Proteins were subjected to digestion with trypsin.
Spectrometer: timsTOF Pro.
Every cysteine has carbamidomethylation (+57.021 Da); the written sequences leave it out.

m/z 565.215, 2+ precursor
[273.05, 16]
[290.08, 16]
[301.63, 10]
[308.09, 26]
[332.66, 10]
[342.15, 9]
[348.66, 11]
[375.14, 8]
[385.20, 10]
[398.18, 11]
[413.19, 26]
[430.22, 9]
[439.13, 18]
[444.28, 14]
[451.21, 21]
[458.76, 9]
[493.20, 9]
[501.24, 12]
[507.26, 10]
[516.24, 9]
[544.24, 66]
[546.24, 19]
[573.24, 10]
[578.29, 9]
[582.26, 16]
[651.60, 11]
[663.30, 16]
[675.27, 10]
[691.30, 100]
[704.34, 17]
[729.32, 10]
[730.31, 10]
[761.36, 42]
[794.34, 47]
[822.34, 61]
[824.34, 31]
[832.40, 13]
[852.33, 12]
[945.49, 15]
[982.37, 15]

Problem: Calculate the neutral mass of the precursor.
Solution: It comes to 1128.415 Da, via (m/z − 1.00728) × 2.

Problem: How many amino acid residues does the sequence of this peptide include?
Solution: It has 9 residues.

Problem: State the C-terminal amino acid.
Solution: It is glutamate (E).

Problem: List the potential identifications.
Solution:
* FGHAMFMCE (prob. 99%)

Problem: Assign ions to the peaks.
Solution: 691.30 (b6); 544.24 (b5); 822.34 (b7); 794.34 (a7); 413.19 (b4); 308.09 (y2); 439.13 (y3); 663.30 (a6); 290.08 (y2-H2O); 982.37 (b8); 385.20 (a4); 342.15 (b3); 516.24 (a5)

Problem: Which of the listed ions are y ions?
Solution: y2 and y3.

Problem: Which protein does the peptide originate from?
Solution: Threonine--tRNA ligase (thrS, B8GZS7), residues 318 to 326.

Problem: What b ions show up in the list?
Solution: b3, b4, b5, b6, b7 and b8.

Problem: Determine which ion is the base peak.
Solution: Assignment for m/z 691.30: b6, i.e. the first 6 residues (FGHAMF), charge 1+.